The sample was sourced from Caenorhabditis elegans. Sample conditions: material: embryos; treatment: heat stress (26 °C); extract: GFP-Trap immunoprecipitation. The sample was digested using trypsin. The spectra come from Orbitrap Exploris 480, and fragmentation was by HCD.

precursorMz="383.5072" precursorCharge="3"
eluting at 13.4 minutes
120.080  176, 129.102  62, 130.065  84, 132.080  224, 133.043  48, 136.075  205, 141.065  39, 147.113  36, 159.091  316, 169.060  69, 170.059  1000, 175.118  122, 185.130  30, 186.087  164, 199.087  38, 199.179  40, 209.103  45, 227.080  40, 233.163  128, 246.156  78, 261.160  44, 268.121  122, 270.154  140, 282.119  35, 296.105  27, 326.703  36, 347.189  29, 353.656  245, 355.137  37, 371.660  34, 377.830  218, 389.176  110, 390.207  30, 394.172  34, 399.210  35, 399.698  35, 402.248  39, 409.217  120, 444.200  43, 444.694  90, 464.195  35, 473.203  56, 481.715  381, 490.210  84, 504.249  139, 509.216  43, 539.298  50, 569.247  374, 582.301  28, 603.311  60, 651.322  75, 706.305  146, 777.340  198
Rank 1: WGQAHC(+57.02)YAR (confidence 99%)
PTMs: carbamidomethylation on C6
Formula: C50H69N17O13S
Error: +1.4 ppm
Matched intensity: 49%
Bonds covered: 7 of 8
Protein match: Dipeptidyl peptidase 3 (dpt-1, G5ECW7)
Location: 590-598
Protein's organism: Caenorhabditis elegans
Precursor neutral mass: 1147.500 Da
Peak identities:
y8++ 481.715
y4 569.247
W immonium 159.091
y5++ 353.656
parent-NH3+++ 377.830
Y immonium 136.075
y6 777.340
internal GQ 186.087
y5 706.305
y1 175.118
y3 409.217
y6++ 389.176
y7-NH3++ 444.694
y2 246.156
y8-NH3++ 473.203
C(cam) immonium 133.043
internal AH 209.103
b3-NH3 355.137
b5-NH3++ 282.119